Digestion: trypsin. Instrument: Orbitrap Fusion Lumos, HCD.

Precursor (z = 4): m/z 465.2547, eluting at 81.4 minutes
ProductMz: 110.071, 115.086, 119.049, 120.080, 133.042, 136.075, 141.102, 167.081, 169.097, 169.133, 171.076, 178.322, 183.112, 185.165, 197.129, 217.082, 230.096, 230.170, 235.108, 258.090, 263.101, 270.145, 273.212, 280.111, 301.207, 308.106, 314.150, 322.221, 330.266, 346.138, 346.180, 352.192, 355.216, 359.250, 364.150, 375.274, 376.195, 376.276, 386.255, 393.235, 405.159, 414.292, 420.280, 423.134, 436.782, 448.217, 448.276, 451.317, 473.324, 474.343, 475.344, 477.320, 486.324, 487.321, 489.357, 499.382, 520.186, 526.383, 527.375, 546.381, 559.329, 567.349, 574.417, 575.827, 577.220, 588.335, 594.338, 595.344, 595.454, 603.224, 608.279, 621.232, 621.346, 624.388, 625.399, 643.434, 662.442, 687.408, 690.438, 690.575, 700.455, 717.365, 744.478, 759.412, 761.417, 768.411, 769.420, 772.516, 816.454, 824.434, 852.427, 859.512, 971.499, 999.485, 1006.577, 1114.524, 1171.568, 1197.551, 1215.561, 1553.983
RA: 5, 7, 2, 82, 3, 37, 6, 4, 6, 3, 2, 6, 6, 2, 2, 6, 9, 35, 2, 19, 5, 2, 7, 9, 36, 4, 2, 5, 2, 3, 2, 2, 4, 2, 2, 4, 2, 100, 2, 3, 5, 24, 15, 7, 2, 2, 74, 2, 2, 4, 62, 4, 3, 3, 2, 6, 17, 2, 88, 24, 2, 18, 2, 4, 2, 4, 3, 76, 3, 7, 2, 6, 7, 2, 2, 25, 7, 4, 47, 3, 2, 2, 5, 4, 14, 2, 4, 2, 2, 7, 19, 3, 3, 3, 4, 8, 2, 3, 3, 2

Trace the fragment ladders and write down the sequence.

Precursor m/z = 465.2547, charge = 4+, neutral mass = 1856.990 Da.

In the y series, reading runs from the C-terminus and begins at water plus a proton (19.018):
y1 376.276: +357.258 = K(+229.16)
y2 475.344: +99.068 = V
y3 546.381: +71.037 = A
y4 643.434: +97.053 = P
y5 744.478: +101.044 = T
y6 859.512: +115.034 = D
y7 1006.577: +147.065 = F
From the final y ion to the whole peptide (MH+): 851.42 = residues left unassigned

b ions: N-terminus first, starting mass one proton (1.007):
b1 301.207: +300.200 = A with the terminal +229.16
b2 448.276: +147.069 = F
b3 595.344: +147.068 = F
b5 852.427: +257.083 = a gap that may be C(+57.02) + P, or E + Q (this step gives no order)
b7 1114.524: +262.097 = a gap that may be D + F, or M + M (this step gives no order)
b8 1215.561: +101.037 = T

From these steps alone: [TMT6plex]-AFF(257.083 Da)FDTPAVK[TMT6plex].

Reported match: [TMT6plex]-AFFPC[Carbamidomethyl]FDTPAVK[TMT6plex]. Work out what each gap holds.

Gap 257.083 -> PC[Carbamidomethyl] (257.083)
The peptide's calculated mass is 1856.990 Da.

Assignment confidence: very strong, 99%
Fragment matches:
ion	m/z
immonium F	120.080
immonium C(cam)	133.042
int(PA-28)	141.102
int(PA)	169.097
int(DT)	217.082
int(PC[Carbamidomethyl]-28)	230.096
cleaved tag	230.170
int(FD-28)	235.108
int(PC[Carbamidomethyl])	258.090
int(FD)	263.101
int(TPA)	270.145
a1	273.212
int(C[Carbamidomethyl]F-28)	280.111
b1	301.207
int(C[Carbamidomethyl]F)	308.106
y4^2+	322.221
int(FDT-18)	346.138
y1-17	359.250
int(FDT)	364.150
y1	376.276
int(FPC[Carbamidomethyl])	405.159
a2	420.280
int(C[Carbamidomethyl]FD)	423.134
b2	448.276
y2	475.344
int(PC[Carbamidomethyl]FD)	520.186
y3	546.381
a3	567.349
b3	595.344
int(PC[Carbamidomethyl]FDT)	621.232
y4	643.434
y5	744.478
a5	824.434
b5	852.427
y6	859.512
y7	1006.577
b7	1114.524
b8-18	1197.551
b8	1215.561